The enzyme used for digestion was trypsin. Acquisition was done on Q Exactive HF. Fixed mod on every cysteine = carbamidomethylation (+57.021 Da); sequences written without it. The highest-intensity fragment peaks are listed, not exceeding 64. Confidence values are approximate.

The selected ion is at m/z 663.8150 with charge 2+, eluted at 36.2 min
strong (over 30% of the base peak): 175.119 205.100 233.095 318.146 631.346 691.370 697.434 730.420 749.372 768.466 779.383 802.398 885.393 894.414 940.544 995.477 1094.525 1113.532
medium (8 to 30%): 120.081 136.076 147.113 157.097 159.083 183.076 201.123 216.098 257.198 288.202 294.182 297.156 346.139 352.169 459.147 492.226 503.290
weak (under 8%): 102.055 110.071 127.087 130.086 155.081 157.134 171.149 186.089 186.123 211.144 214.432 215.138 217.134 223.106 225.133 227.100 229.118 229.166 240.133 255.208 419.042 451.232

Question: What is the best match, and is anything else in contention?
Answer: TMVTDEGDAIFK
Confidence in the match: very strong

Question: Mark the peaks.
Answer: 102.055 immonium E; 120.081 immonium F; 130.086 y1-NH3; 147.113 y1; 205.100 a2; 233.095 b2; 294.182 y2; 779.383 y7; 894.414 y8; 995.477 y9; 1094.525 y10

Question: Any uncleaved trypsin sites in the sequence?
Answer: No missed cleavages.

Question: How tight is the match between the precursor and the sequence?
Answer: theoretical_mz=663.8159; error=-1.4 ppm.